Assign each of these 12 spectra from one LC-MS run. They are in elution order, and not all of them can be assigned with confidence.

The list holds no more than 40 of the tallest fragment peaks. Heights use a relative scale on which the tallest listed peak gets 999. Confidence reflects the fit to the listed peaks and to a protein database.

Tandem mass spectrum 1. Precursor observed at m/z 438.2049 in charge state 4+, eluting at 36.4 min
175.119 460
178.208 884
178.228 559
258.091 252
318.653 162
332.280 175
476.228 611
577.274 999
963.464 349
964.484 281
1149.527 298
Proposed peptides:
1. K[GG]TPC[Carbamidomethyl]GEGSK[GG]TWDR 0.35
2. anything else 0.65
Peak identities:
577.274,y4
476.228,y3
175.119,y1
963.464,y7
1149.527,y9
258.091,internal-PC[Carbamidomethyl]

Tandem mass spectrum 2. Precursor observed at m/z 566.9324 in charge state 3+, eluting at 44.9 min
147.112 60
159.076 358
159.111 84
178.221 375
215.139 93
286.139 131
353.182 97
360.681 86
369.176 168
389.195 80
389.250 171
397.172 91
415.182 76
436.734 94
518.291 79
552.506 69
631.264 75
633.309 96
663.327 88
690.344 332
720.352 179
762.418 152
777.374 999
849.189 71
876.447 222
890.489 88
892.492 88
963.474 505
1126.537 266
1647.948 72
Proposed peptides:
1. SAEN[Deamidated]GIYSVSGDEK[GG]K 0.90
PTMs: deamidation on N4 and a diglycine remnant of ubiquitin on K14
Precursor error: +0.6 ppm
Peak identities:
777.374,y6
963.474,y8
159.076,b2
690.344,y5
1126.537,y9
876.447,y7
389.250,y2
286.139,internal-N[Deamidated]GI
633.309,y4
389.195,y6²⁺
518.291,y3
415.182,internal-EN[Deamidated]GI
147.112,y1

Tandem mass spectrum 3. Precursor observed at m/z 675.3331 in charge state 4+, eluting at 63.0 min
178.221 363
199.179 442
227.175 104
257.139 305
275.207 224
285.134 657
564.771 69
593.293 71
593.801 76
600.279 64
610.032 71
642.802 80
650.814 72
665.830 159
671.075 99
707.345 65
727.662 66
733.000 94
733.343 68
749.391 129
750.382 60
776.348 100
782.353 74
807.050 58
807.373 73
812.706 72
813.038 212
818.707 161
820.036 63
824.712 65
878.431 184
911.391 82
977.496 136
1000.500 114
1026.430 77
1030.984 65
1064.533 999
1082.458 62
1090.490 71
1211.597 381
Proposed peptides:
1. LIQFHFHW[Dioxidation]GSLDGQGSEHTVDKK 0.35
2. anything else 0.65
Peak identities:
199.179,a2
275.207,y2
1000.500,y9
227.175,b2
671.075,p-NH3⁴⁺
733.000,y19³⁺
593.801,y11²⁺ iso1
650.814,y12²⁺
593.293,y11²⁺
1090.490,y19-NH3²⁺
824.712,y21³⁺
707.345,y13²⁺

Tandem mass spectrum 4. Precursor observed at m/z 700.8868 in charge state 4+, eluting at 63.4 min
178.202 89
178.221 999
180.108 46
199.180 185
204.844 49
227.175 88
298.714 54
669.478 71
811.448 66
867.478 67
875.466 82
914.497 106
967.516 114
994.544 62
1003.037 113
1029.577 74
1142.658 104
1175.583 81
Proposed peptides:
1. IIVEGGGAVAALQAMK[GG]AHPQK[GG]AGVQK 0.25
2. anything else 0.75
Peak identities:
199.180,a2
967.516,y16²⁺
1003.037,y17²⁺
227.175,b2
875.466,y14²⁺
867.478,b10
811.448,y13²⁺
994.544,y17-NH3²⁺

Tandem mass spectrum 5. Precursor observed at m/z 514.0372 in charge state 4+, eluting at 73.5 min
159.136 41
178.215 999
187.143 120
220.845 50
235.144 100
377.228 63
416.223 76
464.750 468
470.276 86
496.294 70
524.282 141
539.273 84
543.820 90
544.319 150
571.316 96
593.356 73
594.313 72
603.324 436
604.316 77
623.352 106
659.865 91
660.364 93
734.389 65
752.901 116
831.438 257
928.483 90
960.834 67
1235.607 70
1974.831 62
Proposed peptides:
1. LLTKGLSWQPPPYTPTPR picked at isotope +1 0.90
PTMs: none
Peak identities:
464.750,y8²⁺
831.438,y7
571.316,y5
928.483,y8
470.276,y4
416.223,y7²⁺
734.389,y6

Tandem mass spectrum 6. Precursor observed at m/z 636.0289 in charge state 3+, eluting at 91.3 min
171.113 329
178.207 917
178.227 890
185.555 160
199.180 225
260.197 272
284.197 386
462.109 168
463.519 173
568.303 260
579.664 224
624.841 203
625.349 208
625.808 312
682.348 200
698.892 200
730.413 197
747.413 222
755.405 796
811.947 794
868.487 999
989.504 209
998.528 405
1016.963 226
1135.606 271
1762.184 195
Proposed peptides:
1. GLLINFIHHNW[Trp->Kynurenin]PSLLK 0.35
2. anything else 0.65
Peak identities:
868.487,y14²⁺
755.405,y12²⁺
811.947,y13²⁺
998.528,y8
284.197,b3
171.113,b2
260.197,y2
1135.606,y9
568.303,y9²⁺
625.349,y10²⁺ iso1
624.841,y10²⁺
730.413,y6-NH3

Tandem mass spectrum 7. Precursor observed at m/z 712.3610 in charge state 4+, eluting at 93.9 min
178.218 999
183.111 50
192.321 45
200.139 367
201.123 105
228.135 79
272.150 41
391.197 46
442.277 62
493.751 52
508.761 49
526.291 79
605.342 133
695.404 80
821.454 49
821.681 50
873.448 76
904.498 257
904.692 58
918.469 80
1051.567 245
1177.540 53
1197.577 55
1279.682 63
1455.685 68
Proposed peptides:
1. NLPYK[GG]ITAEEMYDIFGK[GG]YGPIR 0.35
2. anything else 0.65
Peak identities:
200.139,a2
904.498,y7
1051.567,y8
605.342,y5
228.135,b2
526.291,y8²⁺
1279.682,y10
442.277,y4

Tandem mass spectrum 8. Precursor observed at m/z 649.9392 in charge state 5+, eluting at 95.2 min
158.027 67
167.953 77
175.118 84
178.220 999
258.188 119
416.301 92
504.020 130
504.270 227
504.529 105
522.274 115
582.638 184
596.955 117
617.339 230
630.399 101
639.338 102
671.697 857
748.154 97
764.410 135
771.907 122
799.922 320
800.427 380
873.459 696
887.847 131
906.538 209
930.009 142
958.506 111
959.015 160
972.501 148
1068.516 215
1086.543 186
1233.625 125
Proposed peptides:
1. EAALHIFW[Trp->Kynurenin]NFPGIFGNQQQHYLDVIKR 0.90
PTMs: oxidation to kynurenine on W8
Precursor error: +0.8 ppm
Peak identities:
671.697,y17³⁺
873.459,y14²⁺
800.427,y13²⁺ iso1
799.922,y13²⁺
617.339,b6-H2O
1068.516,b9-H2O
906.538,y7
1086.543,b9
582.638,y14³⁺
959.015,y16²⁺ iso1
972.501,b8
930.009,y15²⁺
764.410,b7-H2O
1233.625,b10
258.188,y4²⁺
522.274,b5
958.506,y16²⁺
639.338,y16³⁺
630.399,y5
416.301,y3
175.118,y1

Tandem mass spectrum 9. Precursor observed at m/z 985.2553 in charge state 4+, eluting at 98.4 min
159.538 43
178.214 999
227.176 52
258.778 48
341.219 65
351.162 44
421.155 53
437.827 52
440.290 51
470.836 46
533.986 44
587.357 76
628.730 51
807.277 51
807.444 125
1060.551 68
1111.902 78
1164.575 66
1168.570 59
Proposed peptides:
1. ILNVPQELYEK[GG]GYVKDVDDGLQAAEEVGYPVMIK picked at isotope +1 0.30
2. ILNVPQELYEKGYVK[GG]DVDDGLQAAEEVGYPVMIK picked at isotope +1 0.30
3. anything else 0.40
Peak identities (top candidate):
807.444,y7
587.357,y5
341.219,b3
227.176,b2
440.290,b4

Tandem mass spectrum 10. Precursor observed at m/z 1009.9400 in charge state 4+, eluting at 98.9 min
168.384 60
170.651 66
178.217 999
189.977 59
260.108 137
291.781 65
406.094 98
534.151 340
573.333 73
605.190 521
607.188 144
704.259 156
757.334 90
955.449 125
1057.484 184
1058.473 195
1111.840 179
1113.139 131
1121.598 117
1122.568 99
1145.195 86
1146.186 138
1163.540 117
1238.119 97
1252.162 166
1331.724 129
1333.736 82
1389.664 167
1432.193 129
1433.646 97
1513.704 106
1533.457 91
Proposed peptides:
1. C[Pyro-carbamidomethyl]MMQAVYFC[Carbamidomethyl]SGMDNDFHHYGLASPIYTHFTSPIR 0.40
2. anything else 0.60
Peak identities:
605.190,b5
534.151,b4
1057.484,y27³⁺
1111.840,y28³⁺
704.259,b6
1331.724,y11
1432.193,y25²⁺
1122.568,y19²⁺
406.094,b3
573.333,y5

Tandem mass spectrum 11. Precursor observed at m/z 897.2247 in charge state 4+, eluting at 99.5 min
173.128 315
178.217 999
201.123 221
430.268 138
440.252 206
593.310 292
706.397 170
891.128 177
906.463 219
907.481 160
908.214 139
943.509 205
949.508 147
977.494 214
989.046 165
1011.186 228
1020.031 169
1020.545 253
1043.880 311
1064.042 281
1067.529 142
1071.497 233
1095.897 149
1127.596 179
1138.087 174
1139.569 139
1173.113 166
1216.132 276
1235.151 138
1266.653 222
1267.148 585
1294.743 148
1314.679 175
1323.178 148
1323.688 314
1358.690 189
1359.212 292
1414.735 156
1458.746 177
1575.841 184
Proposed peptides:
1. SLTGVVNAQALTSAFSPHTKPW[Dioxidation]IGLAEALGTLM[Oxidation]R 0.35
2. anything else 0.65
Peak identities:
1267.148,y23²⁺ iso1
173.128,a2
1323.688,y24²⁺ iso1
593.310,y5
1216.132,y22²⁺
1266.653,y23²⁺
201.123,b2
906.463,y8
977.494,y9
440.252,b5-H2O
1358.690,y25²⁺
1575.841,y14
1314.679,y24-NH3²⁺
706.397,y6
1020.031,y18²⁺
1323.178,y24²⁺

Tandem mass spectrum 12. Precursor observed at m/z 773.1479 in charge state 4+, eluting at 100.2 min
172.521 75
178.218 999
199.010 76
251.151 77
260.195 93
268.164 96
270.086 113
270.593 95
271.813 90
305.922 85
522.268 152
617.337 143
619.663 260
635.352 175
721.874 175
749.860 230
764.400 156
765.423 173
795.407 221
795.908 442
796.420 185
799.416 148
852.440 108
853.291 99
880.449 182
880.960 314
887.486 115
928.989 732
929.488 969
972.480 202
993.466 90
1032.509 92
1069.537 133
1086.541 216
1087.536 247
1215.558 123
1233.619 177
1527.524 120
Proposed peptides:
1. EAALHIFW[Trp->Kynurenin]NFPGIFGNQQQHYLDVIK 0.40
2. anything else 0.60
Peak identities:
929.488,y16²⁺ iso1
928.989,y16²⁺
619.663,y16³⁺
1087.536,b9 iso1
795.407,y13²⁺
1086.541,b9
972.480,b8
880.449,y15²⁺
1233.619,b10
721.874,y12²⁺
635.352,b6
764.400,b7-H2O
522.268,b5
617.337,b6-H2O
887.486,y7
268.164,internal-PGI
260.195,y2

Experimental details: Organism of origin: Homo sapiens. Experimental condition: strain: HEK293T; material: cells; genotype: mysterin RING finger and RZ finger mutant (H4014N/H4509A) overexpression; extract: K-ε-GG ubiquitin remnant peptide enrichment. Proteolysis: trypsin. The spectra come from Orbitrap Fusion Lumos, and fragmentation was by HCD.